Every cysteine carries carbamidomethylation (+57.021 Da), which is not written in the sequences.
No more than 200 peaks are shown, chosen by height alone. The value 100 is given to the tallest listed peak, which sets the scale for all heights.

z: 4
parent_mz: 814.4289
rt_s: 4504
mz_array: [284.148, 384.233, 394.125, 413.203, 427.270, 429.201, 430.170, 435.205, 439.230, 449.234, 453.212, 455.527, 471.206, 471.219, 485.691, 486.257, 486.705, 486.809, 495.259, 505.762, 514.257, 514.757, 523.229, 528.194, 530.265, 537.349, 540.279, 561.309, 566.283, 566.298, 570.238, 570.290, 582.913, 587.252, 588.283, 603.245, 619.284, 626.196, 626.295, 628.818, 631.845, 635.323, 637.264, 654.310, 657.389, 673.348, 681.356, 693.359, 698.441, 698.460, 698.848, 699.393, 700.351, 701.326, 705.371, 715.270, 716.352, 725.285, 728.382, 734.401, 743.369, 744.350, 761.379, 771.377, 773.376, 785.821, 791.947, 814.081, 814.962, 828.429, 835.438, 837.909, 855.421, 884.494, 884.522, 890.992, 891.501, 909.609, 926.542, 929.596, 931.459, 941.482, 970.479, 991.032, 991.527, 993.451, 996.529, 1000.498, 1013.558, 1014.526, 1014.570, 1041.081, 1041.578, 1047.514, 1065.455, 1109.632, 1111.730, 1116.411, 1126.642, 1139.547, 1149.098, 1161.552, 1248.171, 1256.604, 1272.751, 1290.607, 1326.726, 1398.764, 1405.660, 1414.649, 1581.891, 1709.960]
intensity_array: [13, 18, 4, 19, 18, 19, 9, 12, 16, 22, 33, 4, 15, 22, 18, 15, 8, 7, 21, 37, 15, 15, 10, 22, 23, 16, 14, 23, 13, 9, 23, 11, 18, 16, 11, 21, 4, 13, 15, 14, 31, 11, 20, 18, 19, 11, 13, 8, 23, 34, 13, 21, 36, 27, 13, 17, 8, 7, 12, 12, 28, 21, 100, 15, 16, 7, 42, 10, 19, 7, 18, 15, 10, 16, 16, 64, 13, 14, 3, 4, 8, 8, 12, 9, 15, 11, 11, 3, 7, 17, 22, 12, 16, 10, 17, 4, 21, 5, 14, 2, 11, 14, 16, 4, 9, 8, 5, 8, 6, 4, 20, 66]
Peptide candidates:
  EAIKGDFPTSEVEAAGAALAAELEADPAAALKK: 0.90
PTMs: none; Calculated monoisotopic mass: 3253.6718 Da; Mass error: +4.5 ppm; Bonds covered: 13 of 32; Order taken from the database: E1-F7, P8-E11, E13-A14, G16-A17, A18-L19, A25-D26, P27-K33
Fragment assignments: 429.20 int. EVEA; 588.28 b11++; 628.82 b12-H2O++; 698.46 y7; 699.39 y14++; 743.37 b7-H2O; 744.35 b7-NH3; 761.38 b7; 773.38 b15++; 884.52 y9; 890.99 y19++; 891.50 y19++ 13C; 941.48 b9-H2O; 991.03 y21++; 991.53 y21++ 13C; 996.53 y10-NH3; 1000.50 b21++; 1013.56 y10; 1109.63 y11-NH3; 1126.64 y11; 1256.60 b12-H2O; 1326.73 y13; 1581.89 y16; 1709.96 y18

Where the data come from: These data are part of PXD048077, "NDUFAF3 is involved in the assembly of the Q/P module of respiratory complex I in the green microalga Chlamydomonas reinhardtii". The sample analysed here came from Chlamydomonas reinhardtii. The sample: material: purified mitochondria; extract: immunoprecipitation eluate. Enzyme used for proteolysis: trypsin. Data were collected on Q Exactive.